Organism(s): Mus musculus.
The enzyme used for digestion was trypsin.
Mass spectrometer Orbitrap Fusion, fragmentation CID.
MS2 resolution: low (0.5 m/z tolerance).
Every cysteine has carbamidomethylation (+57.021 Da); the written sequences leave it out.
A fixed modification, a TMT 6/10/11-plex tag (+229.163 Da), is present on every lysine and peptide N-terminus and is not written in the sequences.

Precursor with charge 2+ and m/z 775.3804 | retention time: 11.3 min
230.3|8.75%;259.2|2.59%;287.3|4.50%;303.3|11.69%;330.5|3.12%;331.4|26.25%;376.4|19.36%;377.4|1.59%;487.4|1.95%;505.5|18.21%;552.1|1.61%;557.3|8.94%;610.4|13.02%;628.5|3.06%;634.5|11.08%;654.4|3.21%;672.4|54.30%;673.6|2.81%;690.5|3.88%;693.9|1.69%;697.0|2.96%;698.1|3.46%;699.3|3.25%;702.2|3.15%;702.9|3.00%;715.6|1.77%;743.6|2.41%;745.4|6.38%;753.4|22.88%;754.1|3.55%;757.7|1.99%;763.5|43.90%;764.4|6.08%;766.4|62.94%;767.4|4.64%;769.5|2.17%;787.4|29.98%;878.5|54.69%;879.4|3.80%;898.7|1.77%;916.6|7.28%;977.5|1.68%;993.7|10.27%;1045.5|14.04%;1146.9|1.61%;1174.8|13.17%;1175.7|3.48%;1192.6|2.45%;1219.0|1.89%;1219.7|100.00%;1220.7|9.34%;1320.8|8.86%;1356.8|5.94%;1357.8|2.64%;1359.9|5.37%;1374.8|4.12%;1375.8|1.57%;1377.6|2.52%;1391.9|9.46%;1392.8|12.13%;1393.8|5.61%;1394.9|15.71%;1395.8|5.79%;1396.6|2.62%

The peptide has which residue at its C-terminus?
The residue is lysine (K).

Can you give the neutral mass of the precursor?
A neutral mass of 1548.746 Da follows from (m/z − 1.00728) × 2.

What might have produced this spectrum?
TPEDDEEEK, firm

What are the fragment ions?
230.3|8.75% ?;259.2|2.59% ?;287.3|4.50% ?;303.3|11.69% a1;330.5|3.12% ?;331.4|26.25% b1;376.4|19.36% y1;377.4|1.59% y1 isotope;487.4|1.95% y2-H2O;505.5|18.21% y2;552.1|1.61% ?;557.3|8.94% b3;610.4|13.02% y8^2;628.5|3.06% ?;634.5|11.08% y3;654.4|3.21% b4-H2O;672.4|54.30% b4;673.6|2.81% b4 isotope;690.5|3.88% ?;693.9|1.69% ?;697.0|2.96% ?;698.1|3.46% ?;699.3|3.25% ?;702.2|3.15% ?;702.9|3.00% ?;715.6|1.77% ?;743.6|2.41% ?;745.4|6.38% ?;753.4|22.88% ?;754.1|3.55% ?;757.7|1.99% ?;763.5|43.90% y4;764.4|6.08% y4 isotope;766.4|62.94% p-H2O^2;767.4|4.64% ?;769.5|2.17% b5-H2O;787.4|29.98% b5;878.5|54.69% y5;879.4|3.80% y5 isotope;898.7|1.77% ?;916.6|7.28% b6;977.5|1.68% ?;993.7|10.27% y6;1045.5|14.04% b7;1146.9|1.61% ?;1174.8|13.17% b8;1175.7|3.48% b8 isotope;1192.6|2.45% ?;1219.0|1.89% ?;1219.7|100.00% y8;1220.7|9.34% y8 isotope;1320.8|8.86% ?;1356.8|5.94% ?;1357.8|2.64% ?;1359.9|5.37% ?;1374.8|4.12% ?;1375.8|1.57% ?;1377.6|2.52% ?;1391.9|9.46% ?;1392.8|12.13% ?;1393.8|5.61% ?;1394.9|15.71% ?;1395.8|5.79% ?;1396.6|2.62% ?

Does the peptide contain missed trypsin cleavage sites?
Missed cleavages: none.